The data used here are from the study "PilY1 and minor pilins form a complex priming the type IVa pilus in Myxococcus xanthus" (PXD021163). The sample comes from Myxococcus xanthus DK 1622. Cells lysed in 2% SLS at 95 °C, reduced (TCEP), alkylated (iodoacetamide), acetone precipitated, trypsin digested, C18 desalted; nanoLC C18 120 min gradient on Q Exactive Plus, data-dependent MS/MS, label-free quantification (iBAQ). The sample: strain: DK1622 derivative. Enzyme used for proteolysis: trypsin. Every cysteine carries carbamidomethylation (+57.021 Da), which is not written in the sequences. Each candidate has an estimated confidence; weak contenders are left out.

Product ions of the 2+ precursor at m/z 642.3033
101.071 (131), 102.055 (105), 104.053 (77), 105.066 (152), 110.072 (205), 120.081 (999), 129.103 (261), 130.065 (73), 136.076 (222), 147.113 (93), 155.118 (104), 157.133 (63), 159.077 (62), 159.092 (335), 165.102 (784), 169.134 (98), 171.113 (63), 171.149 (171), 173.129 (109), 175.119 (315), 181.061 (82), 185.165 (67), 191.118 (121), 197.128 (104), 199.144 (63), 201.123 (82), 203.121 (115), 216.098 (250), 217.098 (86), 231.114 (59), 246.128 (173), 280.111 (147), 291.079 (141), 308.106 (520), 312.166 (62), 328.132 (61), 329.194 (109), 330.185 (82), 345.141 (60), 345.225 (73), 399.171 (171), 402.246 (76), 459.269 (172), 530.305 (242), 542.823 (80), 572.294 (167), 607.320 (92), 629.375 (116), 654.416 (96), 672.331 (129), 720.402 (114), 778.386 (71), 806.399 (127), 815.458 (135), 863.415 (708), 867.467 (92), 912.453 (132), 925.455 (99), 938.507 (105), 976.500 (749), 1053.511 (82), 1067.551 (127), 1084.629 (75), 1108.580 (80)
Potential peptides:
- FCLGYAGWGPR, confident, 99%
Molecular formula: C60H82N16O14S | Monoisotopic mass: 1282.5917 Da | Precursor error: +0.3 ppm | Explained intensity: 41% | Protein match: UPF0301 protein MXAN_2022 (MXAN_2022, Q1DAS2) | Organism: Myxococcus xanthus
Fragment ions:
ion	m/z
imm(F)	120.081
imm(Y)	136.076
imm(W)	159.092
internal-LG	171.113
y1	175.119
a2	280.111
b2	308.106
y3-NH3	312.166
y3	329.194
y5	572.294
y7	806.399
y8	863.415
y9	976.500
Likely co-fragmented peptide: SQEAFIFDAVR, charge 2, m/z 641.83; its peaks: b2 216.098, b3 345.141, y3 345.225, y5 607.320, y6 720.402, y7 867.467, y8 938.507, y9 1067.551